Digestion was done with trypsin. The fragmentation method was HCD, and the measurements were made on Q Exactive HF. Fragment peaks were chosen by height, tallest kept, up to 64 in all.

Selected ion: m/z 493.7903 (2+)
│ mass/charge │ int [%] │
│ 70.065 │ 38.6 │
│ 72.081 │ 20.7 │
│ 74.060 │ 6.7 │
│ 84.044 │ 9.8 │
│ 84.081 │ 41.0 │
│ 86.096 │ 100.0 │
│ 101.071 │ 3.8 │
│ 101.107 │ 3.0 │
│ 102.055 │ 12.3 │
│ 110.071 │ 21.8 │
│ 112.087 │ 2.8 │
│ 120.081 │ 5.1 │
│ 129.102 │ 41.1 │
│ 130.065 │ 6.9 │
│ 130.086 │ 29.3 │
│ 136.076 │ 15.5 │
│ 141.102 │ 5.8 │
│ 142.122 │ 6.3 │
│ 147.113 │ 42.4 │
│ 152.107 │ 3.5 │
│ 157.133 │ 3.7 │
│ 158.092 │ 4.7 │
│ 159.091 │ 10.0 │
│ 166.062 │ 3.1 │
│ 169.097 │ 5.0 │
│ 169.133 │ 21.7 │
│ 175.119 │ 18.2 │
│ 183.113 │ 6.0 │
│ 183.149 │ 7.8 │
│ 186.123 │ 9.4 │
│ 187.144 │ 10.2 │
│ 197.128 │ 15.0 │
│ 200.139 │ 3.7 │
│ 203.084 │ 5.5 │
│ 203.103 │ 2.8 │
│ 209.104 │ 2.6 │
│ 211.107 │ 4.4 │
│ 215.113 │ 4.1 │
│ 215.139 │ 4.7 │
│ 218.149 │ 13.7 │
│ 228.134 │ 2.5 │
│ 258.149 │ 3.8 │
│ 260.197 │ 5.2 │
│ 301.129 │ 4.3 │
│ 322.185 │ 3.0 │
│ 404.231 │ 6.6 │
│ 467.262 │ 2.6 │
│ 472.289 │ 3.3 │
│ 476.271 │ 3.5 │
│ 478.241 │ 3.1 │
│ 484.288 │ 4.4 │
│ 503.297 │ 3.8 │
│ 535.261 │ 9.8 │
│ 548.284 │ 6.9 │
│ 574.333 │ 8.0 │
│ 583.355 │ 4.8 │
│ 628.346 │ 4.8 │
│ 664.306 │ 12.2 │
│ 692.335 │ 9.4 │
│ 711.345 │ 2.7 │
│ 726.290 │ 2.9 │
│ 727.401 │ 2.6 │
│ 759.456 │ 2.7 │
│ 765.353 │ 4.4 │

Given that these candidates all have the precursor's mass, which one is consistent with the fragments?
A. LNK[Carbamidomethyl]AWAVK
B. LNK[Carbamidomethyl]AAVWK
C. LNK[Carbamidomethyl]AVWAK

C, LNK[Carbamidomethyl]AVWAK. Matched b and y ions stand at 6 for A, 6 for B and 9 for C.

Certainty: 90%
Matched peaks:
imm L/I: 86.096
y1: 147.113
y1-H2O: 129.102
imm K-NH3: 84.081
y1-NH3: 130.086
imm V: 72.081
y2: 218.149
imm W: 159.091
y5: 574.333
y3: 404.231
b5: 583.355
b4: 484.288
b2-NH3: 211.107
y4: 503.297
a2: 200.139
imm K: 101.107
y6: 759.456
b4-NH3: 467.262
b2: 228.134